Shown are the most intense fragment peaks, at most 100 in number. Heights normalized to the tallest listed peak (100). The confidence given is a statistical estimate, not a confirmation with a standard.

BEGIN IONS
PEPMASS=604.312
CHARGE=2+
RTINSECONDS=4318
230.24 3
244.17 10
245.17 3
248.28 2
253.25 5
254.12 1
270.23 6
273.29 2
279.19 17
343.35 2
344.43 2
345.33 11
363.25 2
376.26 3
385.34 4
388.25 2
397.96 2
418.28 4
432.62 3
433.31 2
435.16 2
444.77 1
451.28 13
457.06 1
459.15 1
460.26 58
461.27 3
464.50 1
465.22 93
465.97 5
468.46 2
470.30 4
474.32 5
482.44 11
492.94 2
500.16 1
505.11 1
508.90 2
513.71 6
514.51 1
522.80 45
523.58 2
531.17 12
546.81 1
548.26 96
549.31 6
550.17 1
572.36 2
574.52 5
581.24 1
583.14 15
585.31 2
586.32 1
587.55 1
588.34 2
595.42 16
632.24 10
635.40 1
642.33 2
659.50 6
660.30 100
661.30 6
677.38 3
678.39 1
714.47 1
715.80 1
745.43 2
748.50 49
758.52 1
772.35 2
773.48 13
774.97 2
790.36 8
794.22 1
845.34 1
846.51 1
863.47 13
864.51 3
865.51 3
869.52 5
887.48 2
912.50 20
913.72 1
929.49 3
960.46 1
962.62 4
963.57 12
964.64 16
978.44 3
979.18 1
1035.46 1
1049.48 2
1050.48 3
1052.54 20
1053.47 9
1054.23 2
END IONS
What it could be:
- (tmt)-DDAELRPY - very strong
PTMs: a TMT 6/10/11-plex tag on the N-terminus | Monoisotopic mass: 1206.6084 Da | Species: Paratrimastix pyriformis | Specificity: one end was not made by the enzyme
Ion assignments: y2 at 279.19; b1 at 345.33; y3-NH3 at 418.28; b2 at 460.26; b2 iso1 at 461.27; b6 2+ at 465.22; b3 at 531.17; y4 at 548.26; y4 iso1 at 549.31; p-H2O 2+ at 595.42; b4-H2O at 642.33; y5-H2O at 659.50; b4 at 660.30; b4 iso1 at 661.30; y5 at 677.38; y5 iso1 at 678.39; y6 at 748.50; b5 at 773.48; y7 at 863.47; y7 iso1 at 864.51; b6-NH3 at 912.50; b6 at 929.49

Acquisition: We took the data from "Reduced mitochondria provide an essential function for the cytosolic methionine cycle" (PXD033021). Sample from Paratrimastix pyriformis. Recorded for this sample: material: cells; tmt channels: differential centrifugation subcellular fractions (LOPIT). Digest: trypsin. Instrument = Orbitrap Fusion; fragmentation = CID. The fragment scans are low resolution (about ±0.5 m/z).